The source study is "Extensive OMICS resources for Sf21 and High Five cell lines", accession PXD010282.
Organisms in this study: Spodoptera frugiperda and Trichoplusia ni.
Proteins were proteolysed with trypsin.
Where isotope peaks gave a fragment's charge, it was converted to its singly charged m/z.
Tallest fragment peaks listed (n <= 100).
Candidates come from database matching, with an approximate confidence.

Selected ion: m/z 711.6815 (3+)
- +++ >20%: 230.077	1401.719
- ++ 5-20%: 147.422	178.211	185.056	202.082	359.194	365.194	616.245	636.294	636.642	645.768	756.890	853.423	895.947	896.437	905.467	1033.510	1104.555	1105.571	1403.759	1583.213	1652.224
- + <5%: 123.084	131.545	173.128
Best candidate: DNLSSSQPSIAQETTSKPDK
Probability: 90%
Not ruled out: -
Modified residues: none
Elemental formula: C87H145N25O37
From protein: Dystrotelin-like (LOC113505618, A0A7E5WTP9)
Position in protein: 437-456
Protein's organism: Trichoplusia ni
Neutral mass: 2132.023 Da
Order not shown by the fragments: D1-N2, S4-Q7, P8-I10, E13-K17, P18-K20
Peak labels: y3 359.194; y8 905.467; y9 1033.510; y10 1104.555; y13 1401.719; y17^2 895.947; b2 230.077; y14-NH3^2 756.890; a2 202.082